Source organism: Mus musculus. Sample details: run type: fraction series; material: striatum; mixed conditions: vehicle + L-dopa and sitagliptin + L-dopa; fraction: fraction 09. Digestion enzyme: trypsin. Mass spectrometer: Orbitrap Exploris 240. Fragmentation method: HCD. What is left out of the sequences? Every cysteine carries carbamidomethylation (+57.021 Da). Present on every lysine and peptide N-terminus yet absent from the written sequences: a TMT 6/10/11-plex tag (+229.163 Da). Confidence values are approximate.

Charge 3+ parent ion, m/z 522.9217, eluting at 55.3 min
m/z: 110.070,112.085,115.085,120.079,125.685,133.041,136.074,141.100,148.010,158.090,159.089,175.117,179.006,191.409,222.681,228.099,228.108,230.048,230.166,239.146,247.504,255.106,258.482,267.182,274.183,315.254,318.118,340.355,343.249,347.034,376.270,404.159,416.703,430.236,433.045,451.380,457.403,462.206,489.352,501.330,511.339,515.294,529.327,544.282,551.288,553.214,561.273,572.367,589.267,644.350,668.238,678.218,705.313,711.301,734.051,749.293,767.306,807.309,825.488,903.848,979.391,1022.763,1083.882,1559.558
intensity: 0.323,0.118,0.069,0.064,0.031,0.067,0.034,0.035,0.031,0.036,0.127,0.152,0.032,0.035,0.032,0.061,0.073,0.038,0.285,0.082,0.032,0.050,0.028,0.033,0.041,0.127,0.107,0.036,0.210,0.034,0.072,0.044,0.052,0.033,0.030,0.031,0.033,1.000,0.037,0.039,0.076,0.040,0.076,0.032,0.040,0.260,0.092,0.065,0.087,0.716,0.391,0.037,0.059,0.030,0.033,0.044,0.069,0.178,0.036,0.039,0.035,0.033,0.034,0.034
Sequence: LWDVRDSMCR
Match confidence: secure, 99%
Modified residues: only the fixed ones | Share of listed intensity explained: 63% | Species: Mus musculus | Residues the ladder does not order: V4-R5, M8-C9
Peak identities:
y1 +R 175.12
y4 +SMC 553.21
y5 +D 668.24
y7++ +VR 462.21
b1 +L 343.25
b2 +W 529.33
b3 +D 644.35
b7++ 551.29
y1-NH3 158.09
y2-NH3 318.12
y6-NH3 807.31
y6-NH3++ 404.16
a1 315.25
a2 501.33
R-NH3 immonium 112.09
C(cam) immonium 133.04
W immonium 159.09
cleaved tag 230.17